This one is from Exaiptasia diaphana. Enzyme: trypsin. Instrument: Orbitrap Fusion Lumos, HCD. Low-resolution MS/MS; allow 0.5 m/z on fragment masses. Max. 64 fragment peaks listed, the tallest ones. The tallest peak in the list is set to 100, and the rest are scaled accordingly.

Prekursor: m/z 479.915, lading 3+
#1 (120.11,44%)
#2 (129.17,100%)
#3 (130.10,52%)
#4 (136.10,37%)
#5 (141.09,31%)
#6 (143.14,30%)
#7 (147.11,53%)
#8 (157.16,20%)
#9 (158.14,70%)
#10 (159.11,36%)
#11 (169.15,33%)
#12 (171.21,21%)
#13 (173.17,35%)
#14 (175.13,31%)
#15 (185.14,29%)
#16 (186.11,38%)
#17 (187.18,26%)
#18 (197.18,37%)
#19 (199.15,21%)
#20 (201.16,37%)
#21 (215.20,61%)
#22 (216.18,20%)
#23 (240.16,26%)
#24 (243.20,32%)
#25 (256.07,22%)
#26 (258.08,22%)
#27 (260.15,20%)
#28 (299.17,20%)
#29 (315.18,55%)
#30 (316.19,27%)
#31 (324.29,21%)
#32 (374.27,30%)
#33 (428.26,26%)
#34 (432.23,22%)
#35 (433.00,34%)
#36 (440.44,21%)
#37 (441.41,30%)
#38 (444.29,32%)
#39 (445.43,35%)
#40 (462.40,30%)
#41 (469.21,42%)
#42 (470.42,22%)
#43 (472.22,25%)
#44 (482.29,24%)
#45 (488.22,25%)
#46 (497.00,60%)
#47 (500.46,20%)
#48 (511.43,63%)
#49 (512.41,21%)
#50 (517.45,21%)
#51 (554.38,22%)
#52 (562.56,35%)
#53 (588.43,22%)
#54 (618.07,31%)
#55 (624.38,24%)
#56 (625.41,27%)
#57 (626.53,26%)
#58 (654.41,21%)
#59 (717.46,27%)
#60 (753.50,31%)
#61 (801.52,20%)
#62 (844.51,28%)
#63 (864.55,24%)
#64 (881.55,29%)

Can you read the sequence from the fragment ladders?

Precursor neutral mass is 1436.723 Da (m/z 479.915, charge state 3+).

The y series is read from the C-terminus and starts from water plus a proton (19.018):
y1 147.11: +128.09 = K/Q
y2 260.15: +113.04 = L/I
y3 374.27: +114.12 = N
y4 511.43: +137.16 = H
y5 624.38: +112.95 = L/I
y6 753.50: +129.12 = E
y7 881.55: +128.05 = K/Q
From: last y ion; to: whole peptide (MH+); difference: 556.18 = a gap, not read here

b ladder, read from the N-terminal end, beginning with a proton (1.007):
b2 186.11: +185.10 = maybe A + N, or G + K/Q; order not shown
b3 315.18: +129.07 = E
b4 428.26: +113.08 = L/I

Across the two ladders, b 428.26 to the complement of y 881.55: 128.93 = E

That gives (185.10 Da)ELE(K/Q)ELHNL(K/Q); these steps do not settle the rest. Mass does not tell L from I, so L stands for either.

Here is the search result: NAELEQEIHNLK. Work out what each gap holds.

The gap of 185.10 is NA, calculated 185.080.
Peptide mass: 1436.726 Da (calculated).

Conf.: secure
Fragment ions: y1+ (147.11), y2+ (260.15), y3+ (374.27), y4+ (511.43), y5+ (624.38), y6+ (753.50), y7+ (881.55), y7++ (441.41), y9++ (562.56), b2+ (186.11), b3+ (315.18), b4+ (428.26), y1-H2O+ (129.17), y7-NH3+ (864.55), b2-NH3+ (169.15), a2+ (158.14), y4+ M+1 (512.41)